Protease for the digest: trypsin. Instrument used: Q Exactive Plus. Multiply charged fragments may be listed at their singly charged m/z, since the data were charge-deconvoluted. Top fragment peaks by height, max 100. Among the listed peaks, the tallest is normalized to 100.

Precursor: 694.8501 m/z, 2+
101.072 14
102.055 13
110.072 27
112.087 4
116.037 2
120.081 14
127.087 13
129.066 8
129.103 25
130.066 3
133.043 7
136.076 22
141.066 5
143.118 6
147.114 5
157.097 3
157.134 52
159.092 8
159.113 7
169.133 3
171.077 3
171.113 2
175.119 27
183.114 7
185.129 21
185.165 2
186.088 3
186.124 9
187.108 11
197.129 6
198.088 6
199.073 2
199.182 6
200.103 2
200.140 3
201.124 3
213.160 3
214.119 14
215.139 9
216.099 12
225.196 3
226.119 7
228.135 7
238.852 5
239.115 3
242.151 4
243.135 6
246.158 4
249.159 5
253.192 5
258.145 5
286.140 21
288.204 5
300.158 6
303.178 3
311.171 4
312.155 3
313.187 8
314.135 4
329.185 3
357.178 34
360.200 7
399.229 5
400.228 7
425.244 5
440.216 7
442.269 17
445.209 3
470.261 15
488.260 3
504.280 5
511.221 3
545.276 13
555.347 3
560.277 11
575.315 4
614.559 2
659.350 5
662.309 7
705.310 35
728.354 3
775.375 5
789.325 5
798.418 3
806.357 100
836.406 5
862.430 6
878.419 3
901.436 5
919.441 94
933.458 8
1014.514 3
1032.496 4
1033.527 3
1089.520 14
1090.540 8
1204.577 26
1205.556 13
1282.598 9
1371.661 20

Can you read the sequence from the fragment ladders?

In neutral form, the 2+ precursor at m/z 694.8501 has a mass of 1387.686 Da.

y ions, from the C-terminus, starting at water plus a proton (19.018):
y1 175.119: +156.101 = R
y2 303.178: +128.059 = Q
y3 360.200: +57.022 = G
y4 488.260: +128.060 = Q
y5 545.276: +57.016 = G
y6 705.310: +160.034 = C(+57.02)
y7 806.357: +101.047 = T
y8 919.441: +113.084 = L/I
y ion 1204.577: +285.136 = possibly E + R, or V + W
Last y ion to MH+: 184.12 = possibly A + L/I

b series from the N-terminal end, starting value H+ (1.007):
b2 185.129: +184.122 = possibly A + L/I
b3 300.158: +115.029 = D
b4 357.178: +57.020 = G
b5 470.261: +113.083 = L/I
b ion 901.436: +431.175 = residues not identified by this step

That gives (184.122 Da)DGLLTC(+57.02)GQGQR; these steps do not settle the rest. I and L are not distinguished.

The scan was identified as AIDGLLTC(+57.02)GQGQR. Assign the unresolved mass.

AI weighs 184.121, for the gap of 184.122.
Whole peptide: calculated 1387.688 Da, measured 1387.686.

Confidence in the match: 99%
Peak annotations:
m/z 101.072: immonium Q
m/z 112.087: immonium R-NH3
m/z 133.043: immonium C(cam)
m/z 143.118: internal GL-CO
m/z 157.134: a2
m/z 171.113: internal GL
m/z 175.119: y1
m/z 185.129: b2
m/z 186.088: internal GQ
m/z 197.129: internal LT-H2O
m/z 215.139: internal LT
m/z 286.140: internal IDG
m/z 300.158: b3
m/z 303.178: y2
m/z 329.185: a4
m/z 357.178: b4
m/z 360.200: y3
m/z 442.269: a5
m/z 470.261: b5
m/z 488.260: y4
m/z 545.276: y5
m/z 705.310: y6
m/z 789.325: y7-NH3
m/z 806.357: y7
m/z 901.436: b9
m/z 919.441: y8
m/z 1014.514: y9-H2O
m/z 1204.577: y11